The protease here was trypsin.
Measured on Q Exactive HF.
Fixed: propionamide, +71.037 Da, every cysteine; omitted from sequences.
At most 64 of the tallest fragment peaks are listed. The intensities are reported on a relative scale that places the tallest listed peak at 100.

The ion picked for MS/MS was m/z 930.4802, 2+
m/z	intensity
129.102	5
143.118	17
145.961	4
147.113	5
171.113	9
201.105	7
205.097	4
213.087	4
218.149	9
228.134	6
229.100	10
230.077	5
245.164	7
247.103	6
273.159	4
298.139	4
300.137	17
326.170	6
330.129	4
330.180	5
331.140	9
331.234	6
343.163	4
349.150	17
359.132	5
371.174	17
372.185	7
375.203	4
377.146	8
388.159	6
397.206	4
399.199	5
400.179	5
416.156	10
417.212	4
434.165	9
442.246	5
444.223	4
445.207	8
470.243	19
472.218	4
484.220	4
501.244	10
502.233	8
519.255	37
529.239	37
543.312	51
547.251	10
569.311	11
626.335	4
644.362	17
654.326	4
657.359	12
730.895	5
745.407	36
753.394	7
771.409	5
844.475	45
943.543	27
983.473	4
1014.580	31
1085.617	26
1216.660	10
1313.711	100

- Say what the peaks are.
  129.102	y1-H2O
143.118	a2
147.113	y1
171.113	b2
201.105	int PM-CO
205.097	int GF
213.087	int PD
218.149	y2
228.134	b3
229.100	int PM
230.077	int GN[+0.9840]G
300.137	int PMA
326.170	int PDI
331.234	y3
343.163	b4
371.174	int PMAA
372.185	a5
377.146	int GN[+0.9840]GF
397.206	int PDIA
400.179	b5
470.243	int PMAAV
519.255	a6
529.239	b6-H2O
543.312	y5
547.251	b6
569.311	int PMAAVV
644.362	y6
657.359	y13^2
730.895	y14^2
745.407	y7
844.475	y8
943.543	y9
1014.580	y10
1085.617	y11
1216.660	y12
1313.711	y13

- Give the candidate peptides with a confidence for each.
  GIGN[+0.9840]GFPMAAVVTTPDIAK (firm, 99%)

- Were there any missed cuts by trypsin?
  Missed sites: 0.

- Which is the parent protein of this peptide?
  Alanine--glyoxylate aminotransferase 2, mitochondrial (AGXT2, Q17QF0), residues 351 to 369.

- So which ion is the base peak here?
  The peak at m/z 1313.711 belongs to y13, i.e. the last 13 residues (PMAAVVTTPDIAK), charge 1+.